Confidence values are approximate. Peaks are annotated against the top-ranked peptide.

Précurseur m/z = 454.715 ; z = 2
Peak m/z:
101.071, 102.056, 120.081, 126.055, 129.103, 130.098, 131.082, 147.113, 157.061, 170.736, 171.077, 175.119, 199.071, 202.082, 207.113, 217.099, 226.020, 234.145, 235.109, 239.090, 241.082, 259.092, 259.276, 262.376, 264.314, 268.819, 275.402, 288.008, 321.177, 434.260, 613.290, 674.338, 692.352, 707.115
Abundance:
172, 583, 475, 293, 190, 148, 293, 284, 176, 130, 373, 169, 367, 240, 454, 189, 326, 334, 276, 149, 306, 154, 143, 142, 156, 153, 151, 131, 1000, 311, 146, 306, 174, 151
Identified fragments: 147.113 [y1]; 234.145 [y2]; 321.177 [y3]; 434.260 [y4]; 692.352 [y6]; 129.103 [y1-H2O]; 674.338 [y6-H2O]; 199.071 [b2-H2O]; 102.056 [a1]
Sequences that fit:
1. ESEEISSK, probability 99%
Molecular formula: C36H61N9O18
Calculated mass: 907.4135 Da
Matched intensity: 39%
Bond coverage: 5 of 7
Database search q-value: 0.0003
Measured neutral mass: 907.415 Da
Order taken from the database: E1-S2

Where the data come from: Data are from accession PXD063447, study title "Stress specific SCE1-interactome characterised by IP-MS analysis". Origin (species): Arabidopsis thaliana. Recorded for this sample: material: root culture anti-GFP immunoprecipitate; genotype: pMDS1-SHR (GFP negative control line). Cleavage enzyme: trypsin. Acquired on Q Exactive.